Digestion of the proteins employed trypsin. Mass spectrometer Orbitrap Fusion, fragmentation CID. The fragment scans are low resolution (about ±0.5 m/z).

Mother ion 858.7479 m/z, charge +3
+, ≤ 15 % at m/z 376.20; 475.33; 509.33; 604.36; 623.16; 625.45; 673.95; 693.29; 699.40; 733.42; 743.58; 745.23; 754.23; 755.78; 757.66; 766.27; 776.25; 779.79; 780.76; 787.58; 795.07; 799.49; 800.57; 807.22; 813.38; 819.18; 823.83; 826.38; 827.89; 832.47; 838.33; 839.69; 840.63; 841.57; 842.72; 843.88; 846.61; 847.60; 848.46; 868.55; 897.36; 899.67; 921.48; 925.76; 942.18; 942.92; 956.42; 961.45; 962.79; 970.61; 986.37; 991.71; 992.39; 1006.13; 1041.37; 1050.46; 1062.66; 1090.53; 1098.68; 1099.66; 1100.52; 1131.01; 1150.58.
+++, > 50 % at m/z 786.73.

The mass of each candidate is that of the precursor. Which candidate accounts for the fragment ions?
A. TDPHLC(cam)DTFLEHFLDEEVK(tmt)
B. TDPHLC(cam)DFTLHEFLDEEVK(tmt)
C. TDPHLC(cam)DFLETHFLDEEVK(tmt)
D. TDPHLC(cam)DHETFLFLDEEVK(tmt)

Candidate C: TDPHLC(cam)DFLETHFLDEEVK(tmt).

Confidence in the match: almost certain, 99%
Annotation: {"376.20": "y1 +K(tmt)", "475.33": "y2 +V", "604.36": "y3 +E", "733.42": "y4 +E", "961.45": "y6 +LD", "673.95": "y9++ +THF", "868.55": "y12++ +FLE", "1062.66": "y15++ +LC(cam)D", "1131.01": "y16++ +H", "786.73": "y17+++ +P", "986.37": "b8", "1050.46": "b17++", "1090.53": "y7-H2O"}